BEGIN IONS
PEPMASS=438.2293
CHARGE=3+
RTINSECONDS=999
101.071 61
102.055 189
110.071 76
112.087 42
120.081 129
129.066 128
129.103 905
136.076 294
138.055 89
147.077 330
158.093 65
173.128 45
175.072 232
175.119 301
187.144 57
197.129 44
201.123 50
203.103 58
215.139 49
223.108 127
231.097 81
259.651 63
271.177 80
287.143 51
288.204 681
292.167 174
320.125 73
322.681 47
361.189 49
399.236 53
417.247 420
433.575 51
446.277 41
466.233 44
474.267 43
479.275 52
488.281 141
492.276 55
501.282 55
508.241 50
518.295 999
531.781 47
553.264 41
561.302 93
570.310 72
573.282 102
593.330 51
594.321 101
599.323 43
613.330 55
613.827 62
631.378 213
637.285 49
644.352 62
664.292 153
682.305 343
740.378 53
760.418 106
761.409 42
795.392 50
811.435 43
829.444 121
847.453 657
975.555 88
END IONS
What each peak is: 102.055 (imm(E)) | 112.087 (imm(R-NH3)) | 136.076 (imm(Y)) | 147.077 (a2) | 158.093 (y1-NH3) | 175.072 (b2) | 175.119 (y1) | 187.144 (internal IT-CO) | 197.129 (internal IT-H2O) | 203.103 (internal TE-CO) | 215.139 (internal IT) | 231.097 (internal TE) | 259.651 (y4^2) | 271.177 (y2-NH3) | 288.204 (y2) | 292.167 (internal YK) | 320.125 (b3-H2O) | 399.236 (y3-H2O) | 417.247 (y3) | 466.233 (b4) | 479.275 (y8-H2O^2) | 488.281 (y8^2) | 508.241 (internal YKSE) | 518.295 (y4) | 553.264 (b5) | 561.302 (y9-NH3^2) | 613.330 (y10^2) | 613.827 (y10^2 M+1) | 631.378 (y5) | 664.292 (b6-H2O) | 682.305 (b6) | 760.418 (y6) | 795.392 (b7) | 829.444 (y7-H2O) | 847.453 (y7) | 975.555 (y8)
Top hit: SSYKSEITELR (prob. 99%)
Theoretical neutral mass: 1311.6670 Da
Precursor mass error: -0.7 ppm
Backbone bonds with an ion: 10 of 10
Source protein: Keratin, type I cytoskeletal 10 (KRT10, P13645)
Position in protein: 359-369
Taxon: Homo sapiens
Observed mass: 1311.666 Da
Residues the ladder does not order: none

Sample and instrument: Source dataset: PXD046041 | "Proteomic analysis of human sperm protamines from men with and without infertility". Sample organism: Homo sapiens. Sample conditions: material: sperm; extract: acid-extracted protamines, gel bands of protamine 1 and 2. Digest: trypsin. Note that the instrument was Orbitrap Fusion Lumos.